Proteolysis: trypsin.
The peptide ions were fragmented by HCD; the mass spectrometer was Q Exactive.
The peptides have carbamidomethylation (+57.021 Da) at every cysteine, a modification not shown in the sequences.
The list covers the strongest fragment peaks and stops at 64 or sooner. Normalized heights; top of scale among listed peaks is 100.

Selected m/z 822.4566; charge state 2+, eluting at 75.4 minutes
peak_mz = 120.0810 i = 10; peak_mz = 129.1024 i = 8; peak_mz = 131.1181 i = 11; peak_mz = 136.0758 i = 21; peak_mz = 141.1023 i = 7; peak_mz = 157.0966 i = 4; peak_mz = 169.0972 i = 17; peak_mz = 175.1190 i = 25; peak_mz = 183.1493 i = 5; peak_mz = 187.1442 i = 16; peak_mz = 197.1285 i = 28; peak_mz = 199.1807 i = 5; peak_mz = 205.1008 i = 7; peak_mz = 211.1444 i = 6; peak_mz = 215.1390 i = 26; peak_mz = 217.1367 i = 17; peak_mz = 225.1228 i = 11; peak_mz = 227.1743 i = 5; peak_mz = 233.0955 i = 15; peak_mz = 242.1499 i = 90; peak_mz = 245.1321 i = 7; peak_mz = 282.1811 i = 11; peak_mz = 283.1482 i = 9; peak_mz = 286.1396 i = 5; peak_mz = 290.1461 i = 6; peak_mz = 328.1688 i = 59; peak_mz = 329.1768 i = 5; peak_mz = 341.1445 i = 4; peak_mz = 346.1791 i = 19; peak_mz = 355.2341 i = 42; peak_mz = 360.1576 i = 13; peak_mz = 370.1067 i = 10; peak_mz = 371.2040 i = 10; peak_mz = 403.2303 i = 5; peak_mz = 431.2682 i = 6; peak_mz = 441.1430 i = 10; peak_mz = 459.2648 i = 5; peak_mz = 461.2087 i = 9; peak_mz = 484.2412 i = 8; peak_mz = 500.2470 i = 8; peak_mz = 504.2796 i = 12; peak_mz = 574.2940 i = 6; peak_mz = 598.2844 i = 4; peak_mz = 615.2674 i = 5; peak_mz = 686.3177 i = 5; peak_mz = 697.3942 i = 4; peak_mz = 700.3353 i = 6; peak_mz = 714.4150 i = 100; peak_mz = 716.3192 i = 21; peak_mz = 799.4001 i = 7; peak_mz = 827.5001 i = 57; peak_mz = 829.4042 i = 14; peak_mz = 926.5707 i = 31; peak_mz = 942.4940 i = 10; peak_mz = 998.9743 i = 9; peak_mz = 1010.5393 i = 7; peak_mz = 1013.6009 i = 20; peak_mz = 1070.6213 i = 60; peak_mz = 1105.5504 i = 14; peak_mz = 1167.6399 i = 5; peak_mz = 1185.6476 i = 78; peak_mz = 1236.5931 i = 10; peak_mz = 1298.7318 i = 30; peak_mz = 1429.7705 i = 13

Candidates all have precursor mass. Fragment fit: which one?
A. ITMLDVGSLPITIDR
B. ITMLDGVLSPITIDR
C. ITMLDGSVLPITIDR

Option C.

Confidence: 0.99
Identified fragments:
y1: 175.1190
LP-CO internal: 183.1493
a2: 187.1442
b2-H2O: 197.1285
TM-CO internal: 205.1008
LP internal: 211.1444
b2: 215.1390
ML-CO internal: 217.1367
TM internal: 233.0955
ML internal: 245.1321
LDG internal: 286.1396
y2: 290.1461
b3-H2O: 328.1688
b3: 346.1791
MLD internal: 360.1576
y3: 403.2303
a4: 431.2682
b4: 459.2648
TMLD internal: 461.2087
y4: 504.2796
b5: 574.2940
y6-NH3: 697.3942
b7-H2O: 700.3353
y6: 714.4150
b8-H2O: 799.4001
y7: 827.5001
y8: 926.5707
y9: 1013.6009
y10: 1070.6213
y11-H2O: 1167.6399
y11: 1185.6476
y12: 1298.7318
y13: 1429.7705
Looks chimeric with: IQILPALSDNYMYLITDEHSK [z=3] - b2 242.1499, b3 355.2341, y3 371.2040, y4 500.2470, y6 716.3192, y7 829.4042, y8 942.4940, y9 1105.5504, y10 1236.5931